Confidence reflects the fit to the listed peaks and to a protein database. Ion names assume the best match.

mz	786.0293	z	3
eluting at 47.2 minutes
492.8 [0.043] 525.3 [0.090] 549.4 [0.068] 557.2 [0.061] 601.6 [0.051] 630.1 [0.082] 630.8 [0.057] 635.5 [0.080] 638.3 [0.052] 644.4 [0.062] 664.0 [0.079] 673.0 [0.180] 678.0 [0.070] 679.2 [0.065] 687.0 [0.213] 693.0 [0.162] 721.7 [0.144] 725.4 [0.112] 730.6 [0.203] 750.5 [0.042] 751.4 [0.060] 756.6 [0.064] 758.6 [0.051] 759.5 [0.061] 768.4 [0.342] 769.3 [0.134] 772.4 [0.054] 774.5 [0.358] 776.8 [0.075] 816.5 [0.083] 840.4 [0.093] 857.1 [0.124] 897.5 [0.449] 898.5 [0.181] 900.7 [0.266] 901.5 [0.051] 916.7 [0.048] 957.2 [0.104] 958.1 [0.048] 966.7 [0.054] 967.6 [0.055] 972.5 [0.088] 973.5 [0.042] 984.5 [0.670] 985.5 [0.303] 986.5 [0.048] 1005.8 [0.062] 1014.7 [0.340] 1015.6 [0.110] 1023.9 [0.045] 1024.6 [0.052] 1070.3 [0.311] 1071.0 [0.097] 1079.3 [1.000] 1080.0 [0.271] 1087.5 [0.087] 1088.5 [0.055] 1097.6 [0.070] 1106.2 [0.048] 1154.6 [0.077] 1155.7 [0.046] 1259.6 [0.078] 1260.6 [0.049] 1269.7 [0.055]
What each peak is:
y4: 525.3
y6 +SL: 725.4
y7 +D: 840.4
y8 +G: 897.5
y9 +S: 984.5
y9(2+): 492.8
y10 +L: 1097.6
y10(2+): 549.4
y11 +G: 1154.6
y12 +N(+0.98): 1269.7
y12(2+): 635.5
y13(2+) +D: 693.0
y16(2+) +KAE: 857.1
y17(2+) +S: 900.7
y18(2+) +L: 957.2
y19(2+) +D: 1014.7
y20(2+) +E: 1079.3
b5: 557.2
b6 +S: 644.4
b7 +K: 772.4
b9 +AE: 972.5
b10 +D: 1087.5
b12 +N(+0.98)G: 1259.6
b12(2+): 630.1
b13(2+) +L: 687.0
b14(2+) +S: 730.6
b16(2+) +GD: 816.5
b20(2+): 1023.9
y8 isotope: 898.5
b9 isotope: 973.5
y9 isotope: 985.5
b10 isotope: 1088.5
y11 isotope: 1155.7
b12 isotope: 1260.6
Ranked matches:
1) AQEDLSKAEDN(+0.98)GLSGDSLTNYK 0.95
Calculated monoisotopic mass: 2355.0714 Da | Precursor error: -2.3 ppm | Explained intensity: 64% | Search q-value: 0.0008 | Organism: Butyrivibrio fibrisolvens | Precursor neutral mass: 2355.066 Da | Order not shown by the fragments: A1-Q2, A8-E9, S17-L18, T19-N20, Y21-K22

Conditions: Experimental condition: medium: YCFA medium. The peptides come from proteins digested with trypsin. Fragmentation = CID. Fragment masses are of low resolution, good to about 0.5 m/z.